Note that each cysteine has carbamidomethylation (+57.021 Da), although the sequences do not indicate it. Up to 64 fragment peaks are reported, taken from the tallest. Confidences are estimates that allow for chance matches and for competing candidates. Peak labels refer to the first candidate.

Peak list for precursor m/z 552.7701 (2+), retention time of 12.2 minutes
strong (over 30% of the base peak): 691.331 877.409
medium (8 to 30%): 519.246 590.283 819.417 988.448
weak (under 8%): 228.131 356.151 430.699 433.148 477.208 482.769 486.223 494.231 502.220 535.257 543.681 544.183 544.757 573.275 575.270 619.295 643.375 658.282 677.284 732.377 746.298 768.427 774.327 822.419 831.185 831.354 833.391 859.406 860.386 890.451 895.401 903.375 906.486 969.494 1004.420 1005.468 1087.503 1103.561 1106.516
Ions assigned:
228.131 b2
430.699 y7-NH3²⁺
494.231 y8-H2O²⁺
502.220 y4-NH3
519.246 y4
590.283 y5
691.331 y6
859.406 y7-H2O
860.386 y7-NH3
877.409 y7
988.448 y8-NH3
1005.468 y8
Ranking:
#1 VQWTANTER, high, 99%
Molecular formula: C47H73N15O16
Precursor mass error: -9.3 ppm
Explained intensity: 69%
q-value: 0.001
Source protein: inositol-3-phosphate synthase (PDIGIT_LOCUS14147, A0A9W4USD0)
Peptide ends: one end was not made by the enzyme

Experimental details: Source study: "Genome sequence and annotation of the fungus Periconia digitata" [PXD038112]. The material is from Periconia digitata. Sample conditions: strain: Y3 (CNCM I-4278); material: mycelium. The peptides come from proteins digested with trypsin. The measurements were made on timsTOF Pro.